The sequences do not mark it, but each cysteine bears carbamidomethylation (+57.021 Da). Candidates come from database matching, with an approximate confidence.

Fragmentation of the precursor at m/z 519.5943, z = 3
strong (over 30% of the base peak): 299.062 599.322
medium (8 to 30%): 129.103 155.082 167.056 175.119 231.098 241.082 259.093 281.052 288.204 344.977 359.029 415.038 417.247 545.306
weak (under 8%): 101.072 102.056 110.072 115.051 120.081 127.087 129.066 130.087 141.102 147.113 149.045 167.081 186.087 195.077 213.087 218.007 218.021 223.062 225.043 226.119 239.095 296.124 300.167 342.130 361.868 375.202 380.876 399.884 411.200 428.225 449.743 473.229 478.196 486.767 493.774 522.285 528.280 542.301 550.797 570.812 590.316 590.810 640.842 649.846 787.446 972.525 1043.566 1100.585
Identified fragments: y1 +R at 175.119 | y2 +L at 288.204 | y3 +E at 417.247 | y4 +Q at 545.306 | y5 +K[+114.0429] at 787.446 | y7 +GQ at 972.525 | y7^2 at 486.767 | y8 +A at 1043.566 | y8^2 at 522.285 | y9 +G at 1100.585 | y9^2 at 550.797 | y10^2 +P at 599.322 | y10^3 at 399.884 | y11^2 +T at 649.846 | b2 +EE at 259.093 | y4-NH3 at 528.280 | y6-NH3^2 at 449.743 | y10-H2O^2 at 590.316 | y10-NH3^2 at 590.810 | y11-H2O^2 at 640.842 | b2-H2O at 241.082 | b3-H2O at 342.130 | a1 at 102.056 | a2 at 231.098 | internal GAG at 186.087 | internal PGA at 226.119 | internal PGAGQ at 411.200 | internal GQK[+114.0429] at 428.225 | imm Q at 101.072
Possible sequences:
1. EETPGAGQK[+114.0429]QELR: 99%
Modified residues: a diglycine remnant of ubiquitin on K9; Formula: C63H105N21O25; Calculated monoisotopic mass: 1555.7590 Da; Backbone bonds with an ion: 10 of 12; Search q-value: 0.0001; Source protein: Equilibrative nucleobase transporter 1 (SLC43A3, Q8NBI5); Position in protein: 256-268; Order taken from the database: G7-Q8

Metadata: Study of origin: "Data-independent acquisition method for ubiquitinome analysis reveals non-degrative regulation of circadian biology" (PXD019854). Taxon: Homo sapiens. Conditions of this sample: strain: U2OS; material: cells; treatment: MG132 (proteasome inhibitor); dose: 10 µM; time: 4 h; medium: DMEM with 10% fetal bovine serum; extract: diGly (K-ε-GG) antibody enrichment; fraction: pool P1. Cleaved with trypsin. Instrument: Q Exactive; fragmentation: HCD.